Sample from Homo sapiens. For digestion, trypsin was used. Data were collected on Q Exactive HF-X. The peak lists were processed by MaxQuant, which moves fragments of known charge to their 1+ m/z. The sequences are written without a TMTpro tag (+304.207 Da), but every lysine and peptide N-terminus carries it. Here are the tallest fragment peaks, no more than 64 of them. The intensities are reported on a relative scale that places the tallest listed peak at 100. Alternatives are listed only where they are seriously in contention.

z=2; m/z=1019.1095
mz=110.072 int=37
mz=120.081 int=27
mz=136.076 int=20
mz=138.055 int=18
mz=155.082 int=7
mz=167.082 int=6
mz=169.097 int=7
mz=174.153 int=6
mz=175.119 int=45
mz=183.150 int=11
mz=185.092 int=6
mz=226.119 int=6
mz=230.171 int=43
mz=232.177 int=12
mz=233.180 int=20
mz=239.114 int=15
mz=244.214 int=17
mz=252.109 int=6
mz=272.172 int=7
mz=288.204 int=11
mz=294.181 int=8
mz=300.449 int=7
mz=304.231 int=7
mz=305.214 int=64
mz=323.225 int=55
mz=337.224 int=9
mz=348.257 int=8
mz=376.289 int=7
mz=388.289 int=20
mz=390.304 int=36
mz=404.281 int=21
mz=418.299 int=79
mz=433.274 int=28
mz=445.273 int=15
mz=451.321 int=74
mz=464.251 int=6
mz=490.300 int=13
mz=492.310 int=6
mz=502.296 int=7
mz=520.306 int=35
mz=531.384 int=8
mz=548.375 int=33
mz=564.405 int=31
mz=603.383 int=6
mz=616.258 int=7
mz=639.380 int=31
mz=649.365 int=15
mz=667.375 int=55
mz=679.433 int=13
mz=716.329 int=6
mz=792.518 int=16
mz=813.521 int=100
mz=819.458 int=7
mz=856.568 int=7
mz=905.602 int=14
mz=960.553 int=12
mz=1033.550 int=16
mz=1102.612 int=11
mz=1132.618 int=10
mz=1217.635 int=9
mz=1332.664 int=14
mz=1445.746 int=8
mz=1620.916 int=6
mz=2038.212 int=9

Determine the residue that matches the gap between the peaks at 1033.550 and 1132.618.
Gap 99.068: valine (V), residue mass 99.068.

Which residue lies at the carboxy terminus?
Lysine (K)

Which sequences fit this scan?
{"LPSSSEQVILDLK": "99%"}

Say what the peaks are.
* 451.321 = y1+
* 564.405 = y2+
* 679.433 = y3+
* 792.518 = y4+
* 905.602 = y5+
* 418.299 = b1+
* 1033.550 = b7+
* 1132.618 = b8+
* 390.304 = a1+
* 616.258 = internal PSSSEQ
* 305.214 = tag ion

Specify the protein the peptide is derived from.
Protein MTSS 1 (MTSS1, O43312), residues 236 to 248.

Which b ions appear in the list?
b1, b7 and b8.

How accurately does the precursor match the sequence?
Theory gives m/z 1019.1080; the error is then +1.5 ppm.